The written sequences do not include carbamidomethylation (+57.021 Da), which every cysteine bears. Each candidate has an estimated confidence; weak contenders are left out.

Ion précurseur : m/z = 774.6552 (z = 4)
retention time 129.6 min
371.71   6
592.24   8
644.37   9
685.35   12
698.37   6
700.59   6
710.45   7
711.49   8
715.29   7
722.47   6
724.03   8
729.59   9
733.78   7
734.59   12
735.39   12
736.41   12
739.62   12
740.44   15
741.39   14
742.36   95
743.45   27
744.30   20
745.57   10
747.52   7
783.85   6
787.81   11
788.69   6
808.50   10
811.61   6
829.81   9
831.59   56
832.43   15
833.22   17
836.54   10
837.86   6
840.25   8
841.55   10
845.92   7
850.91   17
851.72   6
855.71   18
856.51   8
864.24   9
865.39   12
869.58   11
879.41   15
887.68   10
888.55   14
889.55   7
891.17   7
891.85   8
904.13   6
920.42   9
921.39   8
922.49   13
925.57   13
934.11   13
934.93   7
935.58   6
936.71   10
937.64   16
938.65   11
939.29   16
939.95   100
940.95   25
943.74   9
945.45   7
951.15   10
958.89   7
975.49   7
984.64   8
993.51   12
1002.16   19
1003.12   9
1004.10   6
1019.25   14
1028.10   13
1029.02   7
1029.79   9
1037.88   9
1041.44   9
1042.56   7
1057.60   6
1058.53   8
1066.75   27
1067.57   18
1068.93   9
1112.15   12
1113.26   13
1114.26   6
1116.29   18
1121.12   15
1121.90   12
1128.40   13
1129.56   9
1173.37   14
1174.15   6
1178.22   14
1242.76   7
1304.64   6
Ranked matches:
* FK[+4.0251]PDCVNVEEVLPHWLSWLPLHEDK[+4.0251] - 99%
Modified residues: a SILAC label on K2 and a SILAC label on K25
Formula: C144H203[2H]8N35O39S
Theoretical neutral mass: 3094.5826 Da
Cleavages seen: 11 of 24
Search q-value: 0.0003
Protein match: Importin-5 (IPO5, O00410)
Position in protein: 982-1006
Species: Homo sapiens
Peak annotations: 742.36 -> y_6; 371.71 -> y_6++; 1041.44 -> y_8; 1128.40 -> y_9; 831.59 -> y_13++; 937.64 -> y_15++; 1002.16 -> y_16++; 1066.75 -> y_17++; 1116.29 -> y_18++; 1173.37 -> y_19++; 939.95 -> y_23+++; 865.39 -> b_7; 984.64 -> b_16++; 1028.10 -> b_17++; 1121.12 -> b_18++; 1304.64 -> b_11-NH3; 855.71 -> b_21+++ or y_7; 743.45 -> y_6 13C; 1042.56 -> y_8 13C; 1129.56 -> y_9 13C

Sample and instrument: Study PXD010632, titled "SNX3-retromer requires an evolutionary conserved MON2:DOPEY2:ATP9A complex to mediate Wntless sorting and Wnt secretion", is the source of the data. This sample is of Homo sapiens origin. Conditions of this sample: strain: RPE-1; material: cell lysate; extract: GFP nanotrap immunoprecipitation; silac channels: GFP (light), GFP-SNX3 (medium), GFP-SNX12 (heavy). The enzyme used for digestion was trypsin. Mass spectrometer LTQ Orbitrap Velos, fragmentation CID. Expect fragment mass errors of up to 0.5 m/z.